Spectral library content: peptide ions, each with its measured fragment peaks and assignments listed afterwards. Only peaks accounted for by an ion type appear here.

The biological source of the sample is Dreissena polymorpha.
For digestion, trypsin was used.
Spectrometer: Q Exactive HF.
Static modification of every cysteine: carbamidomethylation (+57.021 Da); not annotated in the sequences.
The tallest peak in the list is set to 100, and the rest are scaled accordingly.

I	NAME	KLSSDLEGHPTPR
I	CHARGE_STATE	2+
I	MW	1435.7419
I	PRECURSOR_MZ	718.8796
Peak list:
101.108 / 13.54 = a1
175.119 / 41.86 = y1
224.178 / 11.86 = b2-H2O
242.186 / 16.91 = b2
272.172 / 20.29 = y2
470.273 / 86.58 = y4
598.290 / 43.56 = y11(2+)
607.324 / 17.27 = y5
664.352 / 60.18 = y6
710.368 / 21.56 = precursor-NH3(2+)
793.389 / 22.21 = y7
906.476 / 53.57 = y8
1021.505 / 13.52 = y9
1108.535 / 16.71 = y10
1195.556 / 100.00 = y11
1308.657 / 48.06 = y12
Confidence in the match: secure

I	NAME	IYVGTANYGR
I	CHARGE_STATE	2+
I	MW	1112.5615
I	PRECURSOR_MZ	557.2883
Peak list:
86.097 / 72.61 = Imm-L/I
136.076 / 100.00 = Imm-Y
158.092 / 3.73 = y1-NH3
175.119 / 11.45 = y1
186.087 / 1.63 = int(AN)
215.113 / 1.94 = y2-NH3
232.141 / 4.98 = y2
249.160 / 86.13 = a2
277.154 / 35.91 = b2
332.164 / 1.65 = y6-H2O(2+)
360.676 / 1.84 = y7-H2O(2+)
378.178 / 4.02 = y3-NH3
395.202 / 4.44 = y3
492.219 / 4.12 = y4-NH3
509.248 / 7.15 = y4
580.283 / 10.60 = y5
681.329 / 10.63 = y6
720.341 / 6.56 = y7-H2O
721.327 / 4.58 = y7-NH3
738.353 / 68.41 = y7
819.409 / 5.44 = y8-H2O
820.399 / 4.13 = y8-NH3
837.420 / 72.61 = y8
1000.482 / 12.04 = y9
Confidence in the match: secure

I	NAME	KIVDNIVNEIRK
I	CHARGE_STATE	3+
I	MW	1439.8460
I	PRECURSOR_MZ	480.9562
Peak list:
129.102 / 100.00 = y1-H2O
147.113 / 7.25 = y1
200.139 / 6.88 = y3-NH3(2+)
329.148 / 6.29 = int(VDN)
416.299 / 14.42 = y3
545.342 / 12.41 = y4
553.298 / 44.21 = b5-NH3
570.326 / 14.25 = b5
642.358 / 20.97 = y5-NH3
659.383 / 67.68 = y5
666.383 / 7.89 = b6-NH3
683.413 / 14.90 = b6
758.458 / 29.39 = y6
Confidence in the match: secure

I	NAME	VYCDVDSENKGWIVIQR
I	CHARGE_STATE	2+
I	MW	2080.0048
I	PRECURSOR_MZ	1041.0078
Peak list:
175.119 / 39.92 = y1
235.144 / 42.67 = a2
263.139 / 27.50 = b2
276.065 / 33.93 = int(CD)
303.177 / 31.41 = y2
375.132 / 19.04 = int(CDV)
416.260 / 45.88 = y3
423.166 / 21.54 = b3
439.127 / 19.52 = int(YCD)
490.160 / 20.54 = int(CDVD)
515.330 / 50.72 = y4
538.199 / 36.89 = b4
628.415 / 37.17 = y5
772.413 / 14.03 = y13(2+)
814.493 / 19.12 = y6
871.515 / 100.00 = y7
909.949 / 27.15 = y15(2+)
991.473 / 21.83 = y16(2+)
999.630 / 21.80 = y8
1113.660 / 36.49 = y9
1242.700 / 28.93 = y10
1329.727 / 57.83 = y11
1427.730 / 13.42 = y12-NH3
1444.757 / 75.91 = y12
1543.807 / 17.87 = y13
1658.844 / 21.08 = y14
1818.890 / 7.69 = y15
Confidence in the match: secure

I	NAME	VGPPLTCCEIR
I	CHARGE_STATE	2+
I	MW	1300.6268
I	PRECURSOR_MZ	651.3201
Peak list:
102.055 / 8.70 = Imm-E
127.087 / 33.98 = int(GP-CO)
129.102 / 77.10 = a2
155.081 / 17.47 = int(GP)
167.118 / 5.85 = int(PP-CO)
175.119 / 26.22 = y1
183.150 / 12.51 = int(PL-CO)
195.112 / 6.67 = int(PP)
211.145 / 7.84 = int(PL)
288.203 / 17.40 = y2
515.745 / 8.20 = y8-H2O(2+)
524.749 / 22.69 = y8(2+)
573.276 / 77.64 = y9(2+)
577.274 / 6.27 = y4
737.303 / 13.11 = y5
838.354 / 37.11 = y6
951.434 / 19.15 = y7
1048.490 / 100.00 = y8
Confidence in the match: secure